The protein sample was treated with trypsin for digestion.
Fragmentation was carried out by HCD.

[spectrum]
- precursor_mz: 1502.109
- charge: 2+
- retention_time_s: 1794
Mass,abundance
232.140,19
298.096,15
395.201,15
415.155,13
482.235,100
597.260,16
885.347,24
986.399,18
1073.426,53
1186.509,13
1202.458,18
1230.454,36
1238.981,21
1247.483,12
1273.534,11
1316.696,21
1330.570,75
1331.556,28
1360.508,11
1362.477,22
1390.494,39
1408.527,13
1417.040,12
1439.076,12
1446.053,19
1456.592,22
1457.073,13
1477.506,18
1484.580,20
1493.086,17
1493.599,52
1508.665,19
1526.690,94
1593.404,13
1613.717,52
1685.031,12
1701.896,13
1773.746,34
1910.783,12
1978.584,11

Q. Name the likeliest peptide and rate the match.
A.
#1 LGNNEAC(cam)SSC(cam)HC(cam)SPVGSLSTQC(cam)DSYGR (99%)

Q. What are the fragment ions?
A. y(4) = 482.235; y(14) = 1526.690; y(12) = 1330.570; y(9) = 1073.426; y(15) = 1613.717; prec-NH3 2+ = 1493.599; b(12) = 1390.494; b(11) = 1230.454; y(16) = 1773.746; y(7) = 885.347; y(14)-H2O = 1508.665; y(2) = 232.140; a(11) = 1202.458; y(8) = 986.399; b(13) = 1477.506; prec-H2O 2+ = 1493.086; y(5) = 597.260; y(3) = 395.201; int C(cam)H = 298.096; int GNNE = 415.155; y(25)-NH3 2+ = 1408.527; y(10) = 1186.509; y(17) = 1910.783; y(25) 2+ = 1417.040; y(11) = 1273.534

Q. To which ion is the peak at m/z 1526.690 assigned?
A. m/z 1526.690 is identified as y(14), representing the last 14 residues (PVGSLSTQCDSYGR), charge 1+.